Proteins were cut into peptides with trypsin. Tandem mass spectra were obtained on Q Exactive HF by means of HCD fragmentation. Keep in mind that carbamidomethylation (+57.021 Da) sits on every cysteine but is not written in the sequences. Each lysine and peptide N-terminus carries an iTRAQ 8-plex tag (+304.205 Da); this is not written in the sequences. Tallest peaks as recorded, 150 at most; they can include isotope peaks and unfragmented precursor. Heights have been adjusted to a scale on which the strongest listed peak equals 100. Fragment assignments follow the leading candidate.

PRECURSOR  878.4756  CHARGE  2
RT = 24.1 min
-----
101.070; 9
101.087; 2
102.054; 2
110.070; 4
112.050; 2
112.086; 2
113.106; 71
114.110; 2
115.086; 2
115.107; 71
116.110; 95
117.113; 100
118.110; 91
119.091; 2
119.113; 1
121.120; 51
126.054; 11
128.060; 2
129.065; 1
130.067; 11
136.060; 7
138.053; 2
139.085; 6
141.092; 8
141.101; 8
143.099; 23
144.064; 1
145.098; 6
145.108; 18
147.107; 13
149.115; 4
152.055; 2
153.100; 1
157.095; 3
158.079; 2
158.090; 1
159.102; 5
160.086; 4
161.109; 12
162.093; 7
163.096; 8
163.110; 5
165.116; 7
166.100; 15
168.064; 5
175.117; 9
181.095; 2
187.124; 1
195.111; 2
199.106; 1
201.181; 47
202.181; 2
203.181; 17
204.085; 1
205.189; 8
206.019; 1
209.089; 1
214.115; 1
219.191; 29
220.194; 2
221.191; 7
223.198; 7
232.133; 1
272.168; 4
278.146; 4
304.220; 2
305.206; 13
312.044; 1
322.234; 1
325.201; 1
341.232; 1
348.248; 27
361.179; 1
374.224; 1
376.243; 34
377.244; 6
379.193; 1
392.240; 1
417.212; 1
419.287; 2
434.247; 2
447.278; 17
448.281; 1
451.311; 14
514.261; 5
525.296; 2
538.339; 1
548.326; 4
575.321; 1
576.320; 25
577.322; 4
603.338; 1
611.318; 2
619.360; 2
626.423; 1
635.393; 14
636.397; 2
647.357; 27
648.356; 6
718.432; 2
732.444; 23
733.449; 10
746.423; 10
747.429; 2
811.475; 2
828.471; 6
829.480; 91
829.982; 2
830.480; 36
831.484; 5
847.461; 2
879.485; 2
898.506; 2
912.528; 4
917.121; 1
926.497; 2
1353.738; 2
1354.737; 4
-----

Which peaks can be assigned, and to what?
immonium E 102.054, tag reporter 113.106, tag reporter 114.110, tag reporter 115.107, tag reporter 116.110, tag reporter 117.113, tag reporter 118.110, tag reporter 119.113, tag reporter 121.120, intact tag 305.206, a1 348.248, b1 376.243, b1 iso1 377.244, int(PPPS) 379.193, a2 419.287, b2 447.278, b2 iso1 448.281, y1 451.311, y2 538.339, a3 548.326, b3 576.320, b3 iso1 577.322, a4 619.360, y3 635.393, y3 iso1 636.397, b4 647.357, b4 iso1 648.356, a5 718.432, y4 732.444, y4 iso1 733.449, b5 746.423, b5 iso1 747.429, precursor-98^2+ 829.480, precursor-98^2+ iso1 829.982, y6-98 912.528

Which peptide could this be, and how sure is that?
AAEAVT(ph)PPPSK
Confidence: firm, 99%

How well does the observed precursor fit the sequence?
m/z calculated: 878.4787. Resulting error: -3.6 ppm.

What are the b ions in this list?
b1, b2, b3, b4 and b5.